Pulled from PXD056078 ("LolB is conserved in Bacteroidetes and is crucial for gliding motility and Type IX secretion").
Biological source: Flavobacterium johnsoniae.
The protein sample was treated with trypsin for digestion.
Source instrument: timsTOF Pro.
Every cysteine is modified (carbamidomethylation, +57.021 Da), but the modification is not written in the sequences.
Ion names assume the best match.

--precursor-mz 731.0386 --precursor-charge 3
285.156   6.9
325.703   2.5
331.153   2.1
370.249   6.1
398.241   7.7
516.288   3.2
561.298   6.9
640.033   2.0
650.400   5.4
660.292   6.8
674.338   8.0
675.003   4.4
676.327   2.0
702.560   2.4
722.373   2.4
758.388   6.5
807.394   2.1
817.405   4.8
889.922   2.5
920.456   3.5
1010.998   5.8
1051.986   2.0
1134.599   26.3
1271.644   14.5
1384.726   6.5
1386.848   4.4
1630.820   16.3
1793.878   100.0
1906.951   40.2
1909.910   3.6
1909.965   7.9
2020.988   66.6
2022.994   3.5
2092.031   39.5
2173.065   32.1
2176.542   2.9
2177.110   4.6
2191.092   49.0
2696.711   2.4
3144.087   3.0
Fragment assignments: 650.40 y5 | 325.70 y5++ | 1134.60 y10 | 1271.64 y11 | 1384.73 y12 | 758.39 y13++ | 1630.82 y14 | 1793.88 y15 | 1906.95 y16 | 2020.99 y17 | 1011.00 y17++ | 674.34 y17+++ | 2092.03 y18 | 285.16 b3 | 398.24 b4 | 561.30 b5 | 676.33 b6 | 920.46 b8 | 807.39 y14-NH3++ | 2191.09 prec
Potential peptides:
1) VANLYDMLHPNASDKFTVR, probability 99%
PTMs: none
Monoisotopic mass: 2190.0892 Da
Precursor error: +2.2 ppm
Intensity explained: 80%
Backbone bonds with an ion: 10 of 18
Observed mass: 2190.094 Da
Order taken from the database: P10-D14, K15-R19